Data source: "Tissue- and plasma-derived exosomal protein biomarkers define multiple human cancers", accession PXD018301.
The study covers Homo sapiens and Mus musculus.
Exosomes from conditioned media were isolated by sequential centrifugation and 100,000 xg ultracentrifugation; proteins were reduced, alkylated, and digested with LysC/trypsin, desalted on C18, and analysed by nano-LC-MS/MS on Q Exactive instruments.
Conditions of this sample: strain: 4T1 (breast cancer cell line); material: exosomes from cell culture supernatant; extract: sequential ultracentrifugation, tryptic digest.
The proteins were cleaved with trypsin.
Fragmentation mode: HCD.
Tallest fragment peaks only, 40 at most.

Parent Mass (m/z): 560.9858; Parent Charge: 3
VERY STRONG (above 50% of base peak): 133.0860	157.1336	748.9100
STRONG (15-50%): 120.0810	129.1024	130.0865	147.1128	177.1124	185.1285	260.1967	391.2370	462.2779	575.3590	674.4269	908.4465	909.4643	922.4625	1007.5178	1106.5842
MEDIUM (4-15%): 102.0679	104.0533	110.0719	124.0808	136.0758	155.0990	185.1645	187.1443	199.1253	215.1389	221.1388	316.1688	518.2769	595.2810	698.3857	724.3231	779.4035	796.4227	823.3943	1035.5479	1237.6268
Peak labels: 147.1128 is y1 +K; 260.1967 is y2 +L; 391.2370 is y3 +M; 462.2779 is y4 +A; 575.3590 is y5 +L; 674.4269 is y6 +V; 698.3857 is y12^2; 748.9100 is y13^2 +T; 185.1285 is b2 +AL; 779.4035 is b7; 908.4465 is b8 +E; 1007.5178 is b9 +V; 1106.5842 is b10 +V; 129.1024 is y1-18; 130.0865 is y1-17; 157.1336 is a2; 187.1443 is internal-LT-28; 215.1389 is internal-LT; 316.1688 is internal-LAM; 104.0533 is imm. M; 110.0719 is imm. H
Peptide call: ALTGH(cam)LEEVVLAMLK
Chance of being right: 0.50
Alternative assignments: ALTGHLE(cam)EVVLAMLK (0.25)
Same sequence; the site is what is uncertain.
Neutral mass: 1679.936 Da